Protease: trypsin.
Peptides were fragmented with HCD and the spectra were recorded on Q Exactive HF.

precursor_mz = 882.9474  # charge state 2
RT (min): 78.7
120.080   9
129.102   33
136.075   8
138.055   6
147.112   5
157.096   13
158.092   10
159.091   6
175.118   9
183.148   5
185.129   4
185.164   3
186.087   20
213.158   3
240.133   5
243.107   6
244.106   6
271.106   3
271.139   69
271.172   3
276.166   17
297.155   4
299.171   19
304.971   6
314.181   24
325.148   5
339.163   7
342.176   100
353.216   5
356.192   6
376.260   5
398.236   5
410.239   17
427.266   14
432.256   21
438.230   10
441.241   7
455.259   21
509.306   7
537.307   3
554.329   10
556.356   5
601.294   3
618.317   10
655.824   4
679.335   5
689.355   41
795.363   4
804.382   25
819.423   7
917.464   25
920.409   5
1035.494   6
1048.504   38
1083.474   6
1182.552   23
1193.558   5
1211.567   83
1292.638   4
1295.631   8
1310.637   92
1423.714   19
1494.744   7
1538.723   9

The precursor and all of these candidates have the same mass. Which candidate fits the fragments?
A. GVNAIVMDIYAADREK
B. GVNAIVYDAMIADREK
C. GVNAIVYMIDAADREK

C = GVNAIVYMIDAADREK. Matched fragment ions of the b and y series: 14 for A, 14 for B and 17 for C.

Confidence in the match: almost certain
Explained peaks:
m/z 342.176: b4
m/z 1310.637: y11
m/z 1211.567: y10
m/z 271.139: b3
m/z 689.355: y6
m/z 1048.504: y9
m/z 129.102: a2
m/z 804.382: y7
m/z 917.464: y8
m/z 314.181: a4
m/z 455.259: b5
m/z 432.256: y3
m/z 186.087: internal NA
m/z 1423.714: y12
m/z 299.171: internal NAI
m/z 427.266: a5
m/z 157.096: b2
m/z 438.230: b5-NH3
m/z 554.329: b6
m/z 618.317: y5
m/z 158.092: internal NA-CO
m/z 136.075: imm. Y
m/z 1494.744: y13
m/z 1193.558: y10-H2O
m/z 398.236: internal VNAI
m/z 325.148: b4-NH3
m/z 147.112: y1
m/z 185.129: internal AI
m/z 655.824: y11^2+
m/z 601.294: y5-NH3
m/z 213.158: internal IV
m/z 185.164: internal IV-CO